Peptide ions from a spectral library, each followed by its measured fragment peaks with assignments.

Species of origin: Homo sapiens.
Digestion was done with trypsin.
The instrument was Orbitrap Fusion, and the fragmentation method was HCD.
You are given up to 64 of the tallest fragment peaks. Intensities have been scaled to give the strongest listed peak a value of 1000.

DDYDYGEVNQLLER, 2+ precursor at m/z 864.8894
(136.076, 346) Imm-Y
(141.882, 40)
(204.690, 46)
(231.061, 55) b2
(251.102, 68) int(DY-CO)
(279.097, 221) int(DY)
(394.124, 57) b3
(509.150, 67) b4
(772.429, 363) y6
(871.495, 489) y7
(1000.534, 171) y8
(1021.683, 58)
(1057.567, 1000) y9
(1220.619, 418) y10
(1221.643, 90)
(1335.669, 275) y11
Estimated confidence: 99%

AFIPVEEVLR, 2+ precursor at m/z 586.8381
(120.081, 49) Imm-F
(169.134, 76) int(PV-CO)
(173.425, 39)
(175.119, 43) y1
(191.118, 211) a2
(197.128, 41) int(PV)
(219.113, 167) b2
(326.170, 15) int(PVE)
(332.198, 14) b3
(387.271, 40) y3
(421.242, 157) y7++
(455.215, 37) int(PVEE)
(516.314, 68) y4
(554.283, 14) int(PVEEV)
(645.358, 260) y5
(744.426, 161) y6
(824.458, 31) y7-NH3
(841.477, 1000) y7
(954.561, 56) y8
Estimated confidence: 99%

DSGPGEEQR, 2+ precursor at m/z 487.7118
(127.086, 134) int(GP-CO)
(129.102, 18)
(130.049, 37)
(142.577, 15)
(155.081, 77) int(GP)
(175.071, 114) a2
(175.119, 106) y1
(185.055, 166) b2-H2O
(197.056, 19)
(203.065, 22) b2
(203.855, 19)
(242.077, 37) b3-H2O
(284.124, 32) int(PGE)
(303.178, 178) y2
(349.663, 23)
(358.172, 540) y6++
(386.683, 71) y7++
(432.220, 196) y3
(460.277, 87)
(561.264, 177) y4
(600.269, 37) y5-H2O
(618.285, 1000) y5
(715.337, 487) y6
(772.355, 378) y7
(869.371, 31)
Estimated confidence: 99%